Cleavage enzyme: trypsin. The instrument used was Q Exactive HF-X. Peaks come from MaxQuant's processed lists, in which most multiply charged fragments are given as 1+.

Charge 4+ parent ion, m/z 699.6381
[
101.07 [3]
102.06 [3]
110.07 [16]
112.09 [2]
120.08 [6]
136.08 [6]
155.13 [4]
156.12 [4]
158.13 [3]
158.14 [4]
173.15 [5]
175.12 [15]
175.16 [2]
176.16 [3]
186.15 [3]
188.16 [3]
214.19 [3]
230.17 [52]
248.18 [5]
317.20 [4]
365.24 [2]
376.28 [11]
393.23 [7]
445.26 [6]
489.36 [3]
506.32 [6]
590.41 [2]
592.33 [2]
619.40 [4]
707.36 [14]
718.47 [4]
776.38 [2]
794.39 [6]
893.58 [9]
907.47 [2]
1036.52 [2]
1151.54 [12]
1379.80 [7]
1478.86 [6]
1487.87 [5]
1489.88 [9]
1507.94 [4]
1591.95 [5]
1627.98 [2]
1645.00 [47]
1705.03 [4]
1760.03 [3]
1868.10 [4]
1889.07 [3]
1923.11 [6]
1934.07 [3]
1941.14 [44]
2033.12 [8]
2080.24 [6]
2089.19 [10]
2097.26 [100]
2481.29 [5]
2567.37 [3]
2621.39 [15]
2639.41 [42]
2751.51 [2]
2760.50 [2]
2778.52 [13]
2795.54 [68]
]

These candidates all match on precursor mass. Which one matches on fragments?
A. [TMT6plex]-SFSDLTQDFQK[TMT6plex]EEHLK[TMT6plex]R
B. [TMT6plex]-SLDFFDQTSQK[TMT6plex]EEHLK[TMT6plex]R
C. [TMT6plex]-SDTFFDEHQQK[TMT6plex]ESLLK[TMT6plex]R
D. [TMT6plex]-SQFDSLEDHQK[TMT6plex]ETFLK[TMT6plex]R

It is D, [TMT6plex]-SQFDSLEDHQK[TMT6plex]ETFLK[TMT6plex]R. In terms of matched b and y ions, the counts are 3 for A, 3 for B, 3 for C and 15 for D.

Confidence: confident
Fragment annotation: 175.12 -> y1; 893.58 -> y5; 1507.94 -> y8; 1645.00 -> y9; 1760.03 -> y10; 1889.07 -> y11; 2089.19 -> y13; 317.20 -> b1; 445.26 -> b2; 592.33 -> b3; 707.36 -> b4; 794.39 -> b5; 907.47 -> b6; 1036.52 -> b7; 1151.54 -> b8; 1627.98 -> y9-NH3; 776.38 -> b5-H2O; 2795.54 -> precursor; 101.07 -> imm Q; 102.06 -> imm E; 110.07 -> imm H; 112.09 -> imm R-NH3; 120.08 -> imm F; 230.17 -> tag ion